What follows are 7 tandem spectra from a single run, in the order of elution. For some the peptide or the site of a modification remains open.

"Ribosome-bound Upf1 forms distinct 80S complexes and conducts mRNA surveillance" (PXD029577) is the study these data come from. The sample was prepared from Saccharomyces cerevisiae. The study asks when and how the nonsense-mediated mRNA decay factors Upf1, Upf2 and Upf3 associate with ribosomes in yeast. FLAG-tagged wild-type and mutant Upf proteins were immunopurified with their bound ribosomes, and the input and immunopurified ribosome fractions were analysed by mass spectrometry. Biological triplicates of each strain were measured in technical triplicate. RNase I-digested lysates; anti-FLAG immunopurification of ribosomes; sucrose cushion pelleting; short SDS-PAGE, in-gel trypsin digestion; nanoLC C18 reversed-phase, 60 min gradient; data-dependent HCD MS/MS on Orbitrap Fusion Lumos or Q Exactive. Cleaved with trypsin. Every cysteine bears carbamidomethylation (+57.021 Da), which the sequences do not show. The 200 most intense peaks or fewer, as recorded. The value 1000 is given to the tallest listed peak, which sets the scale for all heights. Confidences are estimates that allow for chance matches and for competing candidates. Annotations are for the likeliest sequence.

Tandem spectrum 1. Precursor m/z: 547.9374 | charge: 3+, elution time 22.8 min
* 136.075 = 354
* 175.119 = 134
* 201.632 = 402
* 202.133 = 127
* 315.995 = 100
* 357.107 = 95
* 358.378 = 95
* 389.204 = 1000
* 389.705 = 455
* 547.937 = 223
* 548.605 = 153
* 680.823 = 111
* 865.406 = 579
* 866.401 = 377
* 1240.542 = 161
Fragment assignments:
| m/z | ion |
|---|---|
| 136.075 | imm(Y) |
| 175.119 | y1 |
| 201.632 | y3++ |
| 202.133 | y3++ isotope |
| 389.204 | y6++ |
| 389.705 | y6++ isotope |
| 547.937 | p+++ |
| 865.406 | b7 |
| 1240.542 | b10 |
Sequence: YTDTLRDPYDARR
Estimated probability: 90%

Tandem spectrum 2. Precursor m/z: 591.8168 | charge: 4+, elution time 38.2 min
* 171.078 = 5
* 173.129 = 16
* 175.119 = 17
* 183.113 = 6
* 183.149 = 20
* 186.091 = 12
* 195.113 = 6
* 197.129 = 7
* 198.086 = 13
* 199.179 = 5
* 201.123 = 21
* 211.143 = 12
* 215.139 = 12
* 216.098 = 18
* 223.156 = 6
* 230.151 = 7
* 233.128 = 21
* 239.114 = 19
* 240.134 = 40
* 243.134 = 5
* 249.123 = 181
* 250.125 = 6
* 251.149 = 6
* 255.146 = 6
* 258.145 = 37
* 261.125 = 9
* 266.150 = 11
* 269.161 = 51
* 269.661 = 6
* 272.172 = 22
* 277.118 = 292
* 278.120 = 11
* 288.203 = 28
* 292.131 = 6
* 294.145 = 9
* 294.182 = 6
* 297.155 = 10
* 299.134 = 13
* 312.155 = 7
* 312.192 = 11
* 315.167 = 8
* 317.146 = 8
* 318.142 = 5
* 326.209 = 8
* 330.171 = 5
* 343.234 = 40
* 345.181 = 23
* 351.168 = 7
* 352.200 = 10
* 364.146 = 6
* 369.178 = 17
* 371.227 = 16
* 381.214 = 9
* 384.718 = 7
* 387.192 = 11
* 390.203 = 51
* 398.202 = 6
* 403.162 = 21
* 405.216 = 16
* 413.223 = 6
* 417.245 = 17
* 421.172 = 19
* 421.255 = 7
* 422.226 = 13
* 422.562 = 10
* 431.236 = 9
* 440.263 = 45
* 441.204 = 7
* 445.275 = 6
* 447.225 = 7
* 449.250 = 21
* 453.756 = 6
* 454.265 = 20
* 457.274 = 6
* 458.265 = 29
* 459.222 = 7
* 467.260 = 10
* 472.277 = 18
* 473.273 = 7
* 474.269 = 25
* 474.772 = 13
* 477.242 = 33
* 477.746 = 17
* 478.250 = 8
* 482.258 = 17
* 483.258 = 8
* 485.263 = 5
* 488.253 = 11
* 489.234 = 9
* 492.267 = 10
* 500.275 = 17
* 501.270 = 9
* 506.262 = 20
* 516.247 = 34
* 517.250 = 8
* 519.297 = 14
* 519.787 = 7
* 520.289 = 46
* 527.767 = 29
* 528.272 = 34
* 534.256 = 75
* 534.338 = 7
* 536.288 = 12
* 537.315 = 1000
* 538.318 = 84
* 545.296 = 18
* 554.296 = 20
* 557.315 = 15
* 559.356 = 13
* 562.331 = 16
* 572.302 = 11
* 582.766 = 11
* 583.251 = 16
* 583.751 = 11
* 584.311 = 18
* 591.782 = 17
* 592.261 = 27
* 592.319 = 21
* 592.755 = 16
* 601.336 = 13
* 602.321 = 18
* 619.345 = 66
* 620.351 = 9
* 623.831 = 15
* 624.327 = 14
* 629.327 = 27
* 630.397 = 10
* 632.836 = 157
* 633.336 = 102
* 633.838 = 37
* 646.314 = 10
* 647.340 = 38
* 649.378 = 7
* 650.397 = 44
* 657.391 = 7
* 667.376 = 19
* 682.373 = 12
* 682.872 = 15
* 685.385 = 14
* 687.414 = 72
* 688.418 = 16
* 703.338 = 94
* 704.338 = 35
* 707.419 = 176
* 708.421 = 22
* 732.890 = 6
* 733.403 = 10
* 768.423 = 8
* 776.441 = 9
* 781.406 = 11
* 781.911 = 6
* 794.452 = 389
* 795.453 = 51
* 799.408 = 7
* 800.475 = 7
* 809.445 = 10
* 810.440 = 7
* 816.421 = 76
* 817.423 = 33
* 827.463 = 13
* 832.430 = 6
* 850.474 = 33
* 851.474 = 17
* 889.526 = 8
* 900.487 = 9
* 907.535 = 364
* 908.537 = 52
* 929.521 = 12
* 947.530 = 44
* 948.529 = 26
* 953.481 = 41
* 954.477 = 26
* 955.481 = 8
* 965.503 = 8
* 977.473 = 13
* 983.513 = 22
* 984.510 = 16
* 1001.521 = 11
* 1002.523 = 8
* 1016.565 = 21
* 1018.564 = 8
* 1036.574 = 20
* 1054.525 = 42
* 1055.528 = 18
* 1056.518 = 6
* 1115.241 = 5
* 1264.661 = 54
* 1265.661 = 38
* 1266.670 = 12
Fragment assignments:
| m/z | ion |
|---|---|
| 175.119 | y1 |
| 230.151 | a2 |
| 240.134 | b2-H2O |
| 258.145 | b2 |
| 288.203 | y2 |
| 297.155 | b3-H2O |
| 315.167 | b3 |
| 384.718 | b8-H2O++ |
| 417.245 | y3 |
| 422.226 | y11+++ |
| 422.562 | y11+++ isotope |
| 467.260 | b5-H2O |
| 477.242 | y8++ |
| 477.746 | y8++ isotope |
| 478.250 | y8++ 2nd isotope |
| 492.267 | b10-H2O++ |
| 501.270 | b10++ |
| 527.767 | y9++ |
| 528.272 | y9++ isotope |
| 554.296 | b6-H2O |
| 572.302 | b6 |
| 584.311 | y10++ |
| 623.831 | y11-H2O++ |
| 624.327 | y11-H2O++ isotope |
| 632.836 | y11++ |
| 633.336 | y11++ isotope |
| 633.838 | y11++ 2nd isotope |
| 646.314 | y5 |
| 657.391 | a7 |
| 667.376 | b7-H2O |
| 682.373 | y12++ |
| 682.872 | y12++ isotope |
| 685.385 | b7 |
| 703.338 | y6 |
| 704.338 | y6 isotope |
| 732.890 | y13++ |
| 768.423 | b8-H2O |
| 781.406 | y14-NH3++ |
| 781.911 | y14-NH3++ isotope |
| 816.421 | y7 |
| 817.423 | y7 isotope |
| 900.487 | b9 |
| 953.481 | y8 |
| 954.477 | y8 isotope |
| 955.481 | y8 2nd isotope |
| 965.503 | b19-H2O++ |
| 983.513 | b10-H2O |
| 984.510 | b10-H2O isotope |
| 1001.521 | b10 |
| 1002.523 | b10 isotope |
| 1054.525 | y9 |
| 1055.528 | y9 isotope |
| 1264.661 | y11 |
| 1265.661 | y11 isotope |
| 1266.670 | y11 2nd isotope |
Sequence: EKGGISITNTVPLTHLGNDEIR
Estimated probability: 99%

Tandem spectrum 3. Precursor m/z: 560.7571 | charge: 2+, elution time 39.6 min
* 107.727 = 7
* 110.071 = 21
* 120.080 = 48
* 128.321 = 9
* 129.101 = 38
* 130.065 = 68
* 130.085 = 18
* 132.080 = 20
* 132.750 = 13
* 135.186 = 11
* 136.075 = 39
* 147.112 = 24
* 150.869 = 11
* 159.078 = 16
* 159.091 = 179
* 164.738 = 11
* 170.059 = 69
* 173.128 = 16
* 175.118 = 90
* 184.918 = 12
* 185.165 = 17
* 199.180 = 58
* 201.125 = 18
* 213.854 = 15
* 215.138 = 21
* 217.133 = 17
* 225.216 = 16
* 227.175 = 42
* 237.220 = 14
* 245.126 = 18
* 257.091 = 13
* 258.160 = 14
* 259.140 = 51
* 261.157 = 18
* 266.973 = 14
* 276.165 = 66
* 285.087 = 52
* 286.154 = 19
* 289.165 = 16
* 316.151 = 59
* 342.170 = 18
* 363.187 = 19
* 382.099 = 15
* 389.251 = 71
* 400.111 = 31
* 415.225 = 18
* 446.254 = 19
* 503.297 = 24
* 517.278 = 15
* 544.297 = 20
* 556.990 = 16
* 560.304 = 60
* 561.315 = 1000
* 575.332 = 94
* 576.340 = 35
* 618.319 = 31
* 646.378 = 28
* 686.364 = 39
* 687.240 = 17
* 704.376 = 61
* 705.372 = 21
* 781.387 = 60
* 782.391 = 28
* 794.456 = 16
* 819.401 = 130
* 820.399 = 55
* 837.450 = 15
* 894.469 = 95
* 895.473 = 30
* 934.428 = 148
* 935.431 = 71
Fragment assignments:
| m/z | ion |
|---|---|
| 159.091 | imm(W) |
| 175.118 | y1 |
| 215.138 | IT internal |
| 258.160 | y2-H2O |
| 259.140 | y2-NH3 |
| 276.165 | y2 |
| 389.251 | y3 |
| 575.332 | y4 |
| 576.340 | y4 isotope |
| 686.364 | y5-H2O |
| 704.376 | y5 |
| 819.401 | y6 |
| 820.399 | y6 isotope |
| 934.428 | y7 |
| 935.431 | y7 isotope |
Sequence: WDDEWITR
Estimated probability: 99%

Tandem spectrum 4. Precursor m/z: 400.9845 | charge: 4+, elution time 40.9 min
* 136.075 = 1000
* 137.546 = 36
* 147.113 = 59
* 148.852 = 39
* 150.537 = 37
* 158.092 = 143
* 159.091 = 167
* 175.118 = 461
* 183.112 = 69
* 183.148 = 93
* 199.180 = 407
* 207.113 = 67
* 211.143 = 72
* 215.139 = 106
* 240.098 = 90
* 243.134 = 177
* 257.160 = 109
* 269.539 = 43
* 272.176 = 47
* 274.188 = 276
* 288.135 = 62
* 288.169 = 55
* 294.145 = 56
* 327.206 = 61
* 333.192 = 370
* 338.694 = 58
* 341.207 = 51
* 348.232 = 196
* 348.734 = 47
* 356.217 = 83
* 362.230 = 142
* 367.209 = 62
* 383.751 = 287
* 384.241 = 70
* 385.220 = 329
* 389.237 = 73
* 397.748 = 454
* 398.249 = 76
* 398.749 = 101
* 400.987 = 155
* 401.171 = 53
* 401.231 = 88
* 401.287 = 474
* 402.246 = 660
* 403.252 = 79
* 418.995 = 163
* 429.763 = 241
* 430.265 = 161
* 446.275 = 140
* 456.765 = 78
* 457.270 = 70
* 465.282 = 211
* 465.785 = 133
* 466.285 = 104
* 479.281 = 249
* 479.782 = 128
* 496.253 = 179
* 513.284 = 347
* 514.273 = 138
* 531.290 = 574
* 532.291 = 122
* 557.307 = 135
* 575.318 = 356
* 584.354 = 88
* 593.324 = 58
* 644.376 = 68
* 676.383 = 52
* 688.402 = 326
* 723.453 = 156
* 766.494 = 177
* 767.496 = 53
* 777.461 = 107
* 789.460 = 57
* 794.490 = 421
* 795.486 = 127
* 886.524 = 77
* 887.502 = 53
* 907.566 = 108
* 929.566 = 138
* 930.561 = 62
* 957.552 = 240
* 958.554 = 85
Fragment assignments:
| m/z | ion |
|---|---|
| 136.075 | imm(Y) |
| 158.092 | y1-NH3 |
| 175.118 | y1 |
| 183.148 | PL-CO internal |
| 211.143 | PL internal |
| 215.139 | LE-CO internal |
| 243.134 | LE internal |
| 257.160 | b4++ |
| 274.188 | y2 |
| 362.230 | b6++ |
| 385.220 | y3-NH3 |
| 389.237 | b7-NH3++ |
| 397.748 | b7++ |
| 398.249 | b7++ isotope |
| 400.987 | p++++ |
| 479.281 | b8++ |
| 479.782 | b8++ isotope |
| 513.284 | y4-H2O |
| 531.290 | y4 |
| 532.291 | y4 isotope |
| 644.376 | y5 |
| 723.453 | b6 |
| 766.494 | a7 |
| 767.496 | a7 isotope |
| 777.461 | b7-NH3 |
| 794.490 | b7 |
| 795.486 | b7 isotope |
| 957.552 | b8 |
| 958.554 | b8 isotope |
Sequence: KLRDPLAYLEQVR
Estimated probability: 99%

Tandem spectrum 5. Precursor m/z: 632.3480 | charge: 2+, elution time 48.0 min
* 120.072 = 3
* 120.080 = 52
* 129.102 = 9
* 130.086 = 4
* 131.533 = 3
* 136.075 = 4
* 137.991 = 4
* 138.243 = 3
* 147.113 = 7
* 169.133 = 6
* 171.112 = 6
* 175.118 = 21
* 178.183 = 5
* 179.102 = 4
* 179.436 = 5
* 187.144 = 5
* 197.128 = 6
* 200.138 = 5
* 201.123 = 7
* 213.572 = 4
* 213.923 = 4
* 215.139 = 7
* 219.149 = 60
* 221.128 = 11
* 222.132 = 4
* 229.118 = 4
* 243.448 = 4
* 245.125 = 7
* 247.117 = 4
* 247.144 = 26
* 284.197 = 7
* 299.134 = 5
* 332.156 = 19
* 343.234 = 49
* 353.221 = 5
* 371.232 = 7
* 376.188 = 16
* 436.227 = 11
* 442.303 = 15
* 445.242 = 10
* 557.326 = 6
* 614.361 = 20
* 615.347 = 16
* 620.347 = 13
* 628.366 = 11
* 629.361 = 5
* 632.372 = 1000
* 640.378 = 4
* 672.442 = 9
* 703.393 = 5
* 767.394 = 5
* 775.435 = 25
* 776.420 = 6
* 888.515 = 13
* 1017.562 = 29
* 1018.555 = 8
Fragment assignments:
| m/z | ion |
|---|---|
| 120.080 | imm(F) |
| 129.102 | y1-H2O |
| 130.086 | y1-NH3 |
| 147.113 | y1 |
| 169.133 | VP-CO internal |
| 197.128 | VP internal |
| 201.123 | VE-CO internal |
| 219.149 | a2 |
| 229.118 | VE internal |
| 247.144 | b2 |
| 343.234 | y3 |
| 376.188 | b3 |
| 442.303 | y4 |
| 557.326 | y5 |
| 628.366 | y6 |
| 775.435 | y7 |
| 888.515 | y8 |
| 1017.562 | y9 |
Sequence: FVELFADVPVK
Estimated probability: 90%

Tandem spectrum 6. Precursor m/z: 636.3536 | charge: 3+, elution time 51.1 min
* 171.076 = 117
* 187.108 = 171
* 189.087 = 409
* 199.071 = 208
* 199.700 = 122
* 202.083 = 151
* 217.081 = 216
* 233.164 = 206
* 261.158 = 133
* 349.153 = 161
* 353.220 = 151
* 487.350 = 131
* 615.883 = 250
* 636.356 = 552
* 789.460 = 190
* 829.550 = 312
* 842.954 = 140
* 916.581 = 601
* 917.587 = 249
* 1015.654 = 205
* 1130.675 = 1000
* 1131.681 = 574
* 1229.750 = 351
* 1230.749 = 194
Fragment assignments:
| m/z | ion |
|---|---|
| 187.108 | VS internal |
| 189.087 | a2 |
| 199.071 | b2-H2O |
| 202.083 | NS internal |
| 217.081 | b2 |
| 233.164 | FL-CO internal |
| 261.158 | FL internal |
| 349.153 | NSF internal |
| 636.356 | p+++ |
| 829.550 | y7 |
| 916.581 | y8 |
| 917.587 | y8 isotope |
| 1015.654 | y9 |
| 1130.675 | y10 |
| 1131.681 | y10 isotope |
| 1229.750 | y11 |
| 1230.749 | y11 isotope |
Sequence: DTNSFLVDVSTLQVLKK
Estimated probability: 90%

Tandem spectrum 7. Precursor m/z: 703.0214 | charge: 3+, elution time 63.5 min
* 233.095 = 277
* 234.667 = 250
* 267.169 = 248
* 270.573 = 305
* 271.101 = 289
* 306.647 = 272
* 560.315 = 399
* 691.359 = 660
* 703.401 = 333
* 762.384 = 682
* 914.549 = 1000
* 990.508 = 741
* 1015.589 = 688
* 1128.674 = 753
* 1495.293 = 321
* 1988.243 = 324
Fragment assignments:
| m/z | ion |
|---|---|
| 560.315 | y5 |
| 691.359 | y6 |
| 762.384 | y7 |
| 990.508 | y9 |
Sequence: DNVDFILSNVDLAMANSLR
Estimated probability: 60%